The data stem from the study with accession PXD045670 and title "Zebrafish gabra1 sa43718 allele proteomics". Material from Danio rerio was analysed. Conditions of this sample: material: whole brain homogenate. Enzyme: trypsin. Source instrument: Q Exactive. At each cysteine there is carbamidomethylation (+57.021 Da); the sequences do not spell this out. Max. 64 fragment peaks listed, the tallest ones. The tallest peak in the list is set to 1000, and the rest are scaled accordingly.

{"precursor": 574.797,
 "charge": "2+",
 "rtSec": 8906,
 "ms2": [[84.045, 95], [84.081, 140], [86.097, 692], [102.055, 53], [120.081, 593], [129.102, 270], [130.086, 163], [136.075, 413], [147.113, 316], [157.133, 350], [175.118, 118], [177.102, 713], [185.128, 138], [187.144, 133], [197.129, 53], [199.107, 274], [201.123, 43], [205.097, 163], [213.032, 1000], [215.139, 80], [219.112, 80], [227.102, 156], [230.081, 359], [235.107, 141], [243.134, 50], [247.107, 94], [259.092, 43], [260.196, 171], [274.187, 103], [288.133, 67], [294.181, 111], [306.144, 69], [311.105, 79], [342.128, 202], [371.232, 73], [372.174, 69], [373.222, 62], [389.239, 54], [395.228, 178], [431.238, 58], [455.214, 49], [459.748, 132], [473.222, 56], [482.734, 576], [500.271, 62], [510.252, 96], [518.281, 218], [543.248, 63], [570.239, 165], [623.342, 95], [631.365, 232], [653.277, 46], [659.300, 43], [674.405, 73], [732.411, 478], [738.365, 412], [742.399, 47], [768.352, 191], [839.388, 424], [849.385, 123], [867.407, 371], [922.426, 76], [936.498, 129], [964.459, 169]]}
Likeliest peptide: LAPEDLDTFK, probability 0.99
Monoisotopic mass: 1147.5761 Da
Intensity explained: 42%
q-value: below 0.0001
Organism: Danio rerio
Precursor neutral mass: 1147.579 Da
Residues whose order the peaks leave open: L1-A2
Identified fragments: [(84.045, "immonium E-H2O"), (84.081, "immonium K-NH3"), (86.097, "immonium L/I"), (102.055, "immonium E"), (120.081, "immonium F"), (129.102, "y1-H2O"), (130.086, "y1-NH3"), (147.113, "y1"), (157.133, "a2"), (185.128, "b2"), (294.181, "y2"), (342.128, "int(PED)"), (395.228, "y3"), (455.214, "int(PEDL)"), (482.734, "y8^2"), (510.252, "y4"), (570.239, "int(PEDLD)"), (623.342, "y5"), (738.365, "y6"), (867.407, "y7"), (964.459, "y8")]